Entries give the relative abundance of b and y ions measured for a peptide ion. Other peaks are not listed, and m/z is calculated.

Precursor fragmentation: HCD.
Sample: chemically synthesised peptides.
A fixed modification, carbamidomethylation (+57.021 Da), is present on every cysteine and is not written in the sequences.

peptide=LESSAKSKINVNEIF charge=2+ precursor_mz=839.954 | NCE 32
m/z: 166.086 | int: 123 | annotation: y1; m/z: 243.134 | int: 999 | annotation: b2; m/z: 279.170 | int: 183 | annotation: y2; m/z: 330.166 | int: 161 | annotation: b3;
m/z: 417.198 | int: 57 | annotation: b4; m/z: 488.235 | int: 66 | annotation: b5; m/z: 579.330 | int: 135 | annotation: b11 2+; m/z: 616.330 | int: 44 | annotation: b6;
m/z: 636.351 | int: 229 | annotation: b12 2+; m/z: 700.873 | int: 659 | annotation: b13 2+; m/z: 703.362 | int: 69 | annotation: b7; m/z: 757.415 | int: 221 | annotation: b14 2+;
m/z: 783.412 | int: 46 | annotation: y14 2+; m/z: 831.457 | int: 196 | annotation: b8; m/z: 944.541 | int: 167 | annotation: b9; m/z: 1058.584 | int: 159 | annotation: b10;
m/z: 1063.578 | int: 83 | annotation: y9; m/z: 1157.652 | int: 178 | annotation: b11; m/z: 1191.673 | int: 67 | annotation: y10; m/z: 1271.695 | int: 191 | annotation: b12;
m/z: 1400.738 | int: 97 | annotation: b13; m/z: 1436.774 | int: 57 | annotation: y13

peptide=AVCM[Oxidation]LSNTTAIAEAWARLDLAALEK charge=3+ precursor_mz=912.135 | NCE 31
m/z: 147.113 | int: 586 | annotation: y1; m/z: 171.113 | int: 267 | annotation: b2; m/z: 276.155 | int: 205 | annotation: y2; m/z: 331.143 | int: 679 | annotation: b3;
m/z: 389.239 | int: 390 | annotation: y3; m/z: 460.277 | int: 225 | annotation: y4; m/z: 478.179 | int: 203 | annotation: b4; m/z: 531.314 | int: 151 | annotation: y5;
m/z: 644.398 | int: 264 | annotation: y6; m/z: 743.407 | int: 111 | annotation: y13 2+; m/z: 759.425 | int: 116 | annotation: y7; m/z: 778.925 | int: 292 | annotation: y14 2+;
m/z: 870.986 | int: 259 | annotation: y16 2+; m/z: 921.510 | int: 557 | annotation: y17 2+; m/z: 972.033 | int: 228 | annotation: y18 2+; m/z: 1029.055 | int: 446 | annotation: y19 2+;
m/z: 1072.571 | int: 999 | annotation: y20 2+; m/z: 1102.546 | int: 139 | annotation: b20 2+; m/z: 1129.113 | int: 600 | annotation: y21 2+; m/z: 1202.631 | int: 322 | annotation: y22 2+;
m/z: 1356.763 | int: 308 | annotation: y12; m/z: 1378.634 | int: 113 | annotation: b13; m/z: 1485.806 | int: 199 | annotation: y13; m/z: 1556.843 | int: 144 | annotation: y14

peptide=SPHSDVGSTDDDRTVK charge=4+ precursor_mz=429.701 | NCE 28
m/z: 147.113 | int: 163 | annotation: y1; m/z: 161.579 | int: 1 | annotation: b3 2+; m/z: 185.092 | int: 44 | annotation: b2; m/z: 205.095 | int: 7 | annotation: b4 2+;
m/z: 246.181 | int: 24 | annotation: y2; m/z: 252.169 | int: 32 | annotation: y4 2+; m/z: 262.609 | int: 212 | annotation: b5 2+; m/z: 309.682 | int: 236 | annotation: y5 2+;
m/z: 312.143 | int: 36 | annotation: b6 2+; m/z: 317.158 | int: 19 | annotation: y8 3+; m/z: 322.151 | int: 52 | annotation: b3; m/z: 340.654 | int: 22 | annotation: b7 2+;
m/z: 346.168 | int: 42 | annotation: y9 3+; m/z: 347.229 | int: 14 | annotation: y3; m/z: 367.196 | int: 128 | annotation: y6 2+; m/z: 384.170 | int: 9 | annotation: b8 2+;
m/z: 398.198 | int: 2 | annotation: y11 3+; m/z: 409.183 | int: 20 | annotation: b4; m/z: 424.709 | int: 265 | annotation: y7 2+; m/z: 475.233 | int: 564 | annotation: y8 2+;
m/z: 503.330 | int: 76 | annotation: y4; m/z: 511.238 | int: 40 | annotation: y14 3+; m/z: 518.749 | int: 456 | annotation: y9 2+; m/z: 524.210 | int: 445 | annotation: b5;
m/z: 543.589 | int: 75 | annotation: y15 3+; m/z: 547.260 | int: 999 | annotation: y10 2+; m/z: 596.794 | int: 36 | annotation: y11 2+; m/z: 618.357 | int: 64 | annotation: y5;
m/z: 623.278 | int: 77 | annotation: b6; m/z: 654.307 | int: 3 | annotation: y12 2+; m/z: 680.300 | int: 63 | annotation: b7; m/z: 685.284 | int: 2 | annotation: b13 2+;
m/z: 697.823 | int: 27 | annotation: y13 2+; m/z: 733.384 | int: 76 | annotation: y6; m/z: 766.353 | int: 4 | annotation: y14 2+; m/z: 767.332 | int: 12 | annotation: b8;
m/z: 785.342 | int: 9 | annotation: b15 2+; m/z: 848.411 | int: 94 | annotation: y7; m/z: 949.458 | int: 32 | annotation: y8; m/z: 1093.512 | int: 3 | annotation: y10

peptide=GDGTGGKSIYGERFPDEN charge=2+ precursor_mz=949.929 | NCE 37
m/z: 133.061 | int: 112 | annotation: y1; m/z: 173.056 | int: 362 | annotation: b2; m/z: 230.077 | int: 365 | annotation: b3; m/z: 262.103 | int: 63 | annotation: y2;
m/z: 331.125 | int: 146 | annotation: b4; m/z: 377.130 | int: 44 | annotation: y3; m/z: 388.146 | int: 119 | annotation: b5; m/z: 445.168 | int: 87 | annotation: b6;
m/z: 474.183 | int: 666 | annotation: y4; m/z: 573.263 | int: 171 | annotation: b7; m/z: 621.251 | int: 231 | annotation: y5; m/z: 639.807 | int: 69 | annotation: b13 2+;
m/z: 660.295 | int: 314 | annotation: b8; m/z: 727.849 | int: 38 | annotation: y12 2+; m/z: 756.360 | int: 34 | annotation: y13 2+; m/z: 773.379 | int: 94 | annotation: b9;
m/z: 777.353 | int: 345 | annotation: y6; m/z: 819.381 | int: 72 | annotation: b16 2+; m/z: 863.905 | int: 42 | annotation: y16 2+; m/z: 906.395 | int: 99 | annotation: y7;
m/z: 936.442 | int: 38 | annotation: b10; m/z: 963.417 | int: 734 | annotation: y8; m/z: 1126.480 | int: 997 | annotation: y9; m/z: 1239.564 | int: 402 | annotation: y10;
m/z: 1278.607 | int: 42 | annotation: b13; m/z: 1326.596 | int: 999 | annotation: y11; m/z: 1454.691 | int: 105 | annotation: y12; m/z: 1511.713 | int: 121 | annotation: y13;
m/z: 1568.734 | int: 184 | annotation: y14

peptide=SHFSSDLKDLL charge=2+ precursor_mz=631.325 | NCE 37
m/z: 132.102 | int: 22 | annotation: y1; m/z: 225.098 | int: 999 | annotation: b2; m/z: 245.186 | int: 39 | annotation: y2; m/z: 372.167 | int: 258 | annotation: b3;
m/z: 451.722 | int: 6 | annotation: b8 2+; m/z: 459.199 | int: 45 | annotation: b4; m/z: 488.308 | int: 86 | annotation: y4; m/z: 509.235 | int: 126 | annotation: b9 2+;
m/z: 546.231 | int: 10 | annotation: b5; m/z: 565.777 | int: 22 | annotation: b10 2+; m/z: 587.809 | int: 10 | annotation: y10 2+; m/z: 601.392 | int: 33 | annotation: y5;
m/z: 661.258 | int: 189 | annotation: b6; m/z: 716.419 | int: 7 | annotation: y6; m/z: 774.342 | int: 93 | annotation: b7; m/z: 803.451 | int: 8 | annotation: y7;
m/z: 890.483 | int: 27 | annotation: y8; m/z: 902.437 | int: 11 | annotation: b8; m/z: 1017.464 | int: 27 | annotation: b9; m/z: 1037.551 | int: 31 | annotation: y9;
m/z: 1130.548 | int: 4 | annotation: b10

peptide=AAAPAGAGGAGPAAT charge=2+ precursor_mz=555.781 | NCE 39
m/z: 120.066 | int: 695 | annotation: y1; m/z: 143.081 | int: 999 | annotation: b2; m/z: 191.103 | int: 303 | annotation: y2; m/z: 214.119 | int: 280 | annotation: b3;
m/z: 262.140 | int: 10 | annotation: y3; m/z: 311.171 | int: 130 | annotation: b4; m/z: 359.193 | int: 174 | annotation: y4; m/z: 382.208 | int: 50 | annotation: b5;
m/z: 416.214 | int: 72 | annotation: y5; m/z: 439.230 | int: 242 | annotation: b6; m/z: 487.251 | int: 6 | annotation: y6; m/z: 510.267 | int: 119 | annotation: b7;
m/z: 544.273 | int: 8 | annotation: y7; m/z: 567.289 | int: 43 | annotation: b8; m/z: 601.294 | int: 20 | annotation: y8; m/z: 624.310 | int: 166 | annotation: b9;
m/z: 695.347 | int: 54 | annotation: b10; m/z: 729.353 | int: 8 | annotation: y10; m/z: 752.369 | int: 426 | annotation: b11; m/z: 849.421 | int: 29 | annotation: b12;
m/z: 897.442 | int: 31 | annotation: y12; m/z: 920.458 | int: 28 | annotation: b13

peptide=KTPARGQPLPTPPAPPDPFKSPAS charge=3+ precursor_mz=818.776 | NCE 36
m/z: 106.050 | int: 35 | annotation: y1; m/z: 177.087 | int: 68 | annotation: y2; m/z: 230.150 | int: 185 | annotation: b2; m/z: 274.140 | int: 999 | annotation: y3;
m/z: 327.203 | int: 33 | annotation: b3; m/z: 361.172 | int: 384 | annotation: y4; m/z: 367.198 | int: 67 | annotation: y7 2+; m/z: 370.214 | int: 58 | annotation: b7 2+;
m/z: 418.741 | int: 226 | annotation: b8 2+; m/z: 473.237 | int: 53 | annotation: y9 2+; m/z: 475.283 | int: 362 | annotation: b9 2+; m/z: 489.267 | int: 199 | annotation: y5;
m/z: 521.764 | int: 880 | annotation: y10 2+; m/z: 523.809 | int: 139 | annotation: b10 2+; m/z: 554.341 | int: 44 | annotation: b5; m/z: 574.333 | int: 109 | annotation: b11 2+;
m/z: 622.859 | int: 59 | annotation: b12 2+; m/z: 654.335 | int: 726 | annotation: y13 2+; m/z: 671.385 | int: 48 | annotation: b13 2+; m/z: 706.904 | int: 83 | annotation: b14 2+;
m/z: 733.388 | int: 775 | annotation: y7; m/z: 739.421 | int: 215 | annotation: b7; m/z: 753.385 | int: 50 | annotation: y15 2+; m/z: 836.474 | int: 123 | annotation: b8;
m/z: 945.468 | int: 127 | annotation: y9; m/z: 949.558 | int: 439 | annotation: b9; m/z: 983.531 | int: 39 | annotation: b19 2+; m/z: 1042.520 | int: 580 | annotation: y10;
m/z: 1147.658 | int: 287 | annotation: b11; m/z: 1210.610 | int: 120 | annotation: y12; m/z: 1307.663 | int: 153 | annotation: y13; m/z: 1412.801 | int: 111 | annotation: b14

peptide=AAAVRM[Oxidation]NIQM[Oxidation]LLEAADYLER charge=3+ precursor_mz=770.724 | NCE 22
m/z: 175.119 | int: 61 | annotation: y1; m/z: 214.119 | int: 33 | annotation: b3; m/z: 304.162 | int: 73 | annotation: y2; m/z: 313.187 | int: 18 | annotation: b4;
m/z: 417.246 | int: 65 | annotation: y3; m/z: 422.229 | int: 36 | annotation: b8 2+; m/z: 469.288 | int: 22 | annotation: b5; m/z: 486.258 | int: 143 | annotation: b9 2+;
m/z: 540.272 | int: 45 | annotation: y9 2+; m/z: 559.776 | int: 887 | annotation: b10 2+; m/z: 580.309 | int: 104 | annotation: y4; m/z: 596.814 | int: 23 | annotation: y10 2+;
m/z: 616.318 | int: 936 | annotation: b11 2+; m/z: 616.324 | int: 936 | annotation: b6; m/z: 670.332 | int: 73 | annotation: y11 2+; m/z: 672.860 | int: 430 | annotation: b12 2+;
m/z: 695.336 | int: 287 | annotation: y5; m/z: 730.366 | int: 41 | annotation: b7; m/z: 734.361 | int: 84 | annotation: y12 2+; m/z: 737.381 | int: 562 | annotation: b13 2+;
m/z: 766.373 | int: 499 | annotation: y6; m/z: 772.900 | int: 298 | annotation: b14 2+; m/z: 790.903 | int: 26 | annotation: y13 2+; m/z: 808.418 | int: 102 | annotation: b15 2+;
m/z: 837.410 | int: 619 | annotation: y7; m/z: 843.451 | int: 174 | annotation: b8; m/z: 865.932 | int: 95 | annotation: b16 2+; m/z: 947.464 | int: 29 | annotation: b17 2+;
m/z: 966.453 | int: 999 | annotation: y8; m/z: 971.509 | int: 137 | annotation: b9; m/z: 1004.006 | int: 36 | annotation: b18 2+; m/z: 1068.527 | int: 41 | annotation: b19 2+;
m/z: 1079.537 | int: 397 | annotation: y9; m/z: 1084.546 | int: 56 | annotation: y18 2+; m/z: 1118.545 | int: 70 | annotation: b10; m/z: 1192.621 | int: 141 | annotation: y10;
m/z: 1231.629 | int: 78 | annotation: b11; m/z: 1339.656 | int: 76 | annotation: y11

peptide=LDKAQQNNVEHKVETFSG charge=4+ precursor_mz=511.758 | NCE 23
m/z: 163.071 | int: 551 | annotation: y2; m/z: 229.118 | int: 75 | annotation: b2; m/z: 310.140 | int: 28 | annotation: y3; m/z: 342.687 | int: 46 | annotation: b6 2+;
m/z: 399.709 | int: 34 | annotation: b7 2+; m/z: 456.730 | int: 41 | annotation: b8 2+; m/z: 556.309 | int: 39 | annotation: b5; m/z: 578.964 | int: 59 | annotation: b15 3+;
m/z: 605.971 | int: 219 | annotation: y16 3+; m/z: 623.807 | int: 35 | annotation: y11 2+; m/z: 627.987 | int: 228 | annotation: b16 3+; m/z: 639.298 | int: 64 | annotation: y6;
m/z: 639.315 | int: 64 | annotation: b11 2+; m/z: 644.313 | int: 999 | annotation: y17 3+; m/z: 656.997 | int: 115 | annotation: b17 3+; m/z: 680.828 | int: 131 | annotation: y12 2+;
m/z: 703.363 | int: 77 | annotation: b12 2+; m/z: 817.418 | int: 109 | annotation: b14 2+; m/z: 844.405 | int: 43 | annotation: y15 2+; m/z: 867.942 | int: 52 | annotation: b15 2+

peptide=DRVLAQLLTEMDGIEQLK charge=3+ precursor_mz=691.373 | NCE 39
m/z: 147.113 | int: 175 | annotation: y1; m/z: 260.197 | int: 129 | annotation: y2; m/z: 272.135 | int: 38 | annotation: b2; m/z: 278.166 | int: 35 | annotation: b5 2+;
m/z: 342.195 | int: 137 | annotation: b6 2+; m/z: 388.255 | int: 105 | annotation: y3; m/z: 398.737 | int: 59 | annotation: b7 2+; m/z: 484.288 | int: 164 | annotation: b4;
m/z: 505.803 | int: 69 | annotation: b9 2+; m/z: 517.298 | int: 235 | annotation: y4; m/z: 555.325 | int: 310 | annotation: b5; m/z: 630.382 | int: 34 | annotation: y5;
m/z: 683.383 | int: 999 | annotation: b6; m/z: 687.404 | int: 281 | annotation: y6; m/z: 796.468 | int: 695 | annotation: b7; m/z: 802.430 | int: 241 | annotation: y7;
m/z: 909.552 | int: 161 | annotation: b8; m/z: 933.471 | int: 163 | annotation: y8; m/z: 1010.599 | int: 39 | annotation: b9; m/z: 1062.514 | int: 72 | annotation: y9;
m/z: 1139.642 | int: 55 | annotation: b10; m/z: 1163.561 | int: 134 | annotation: y10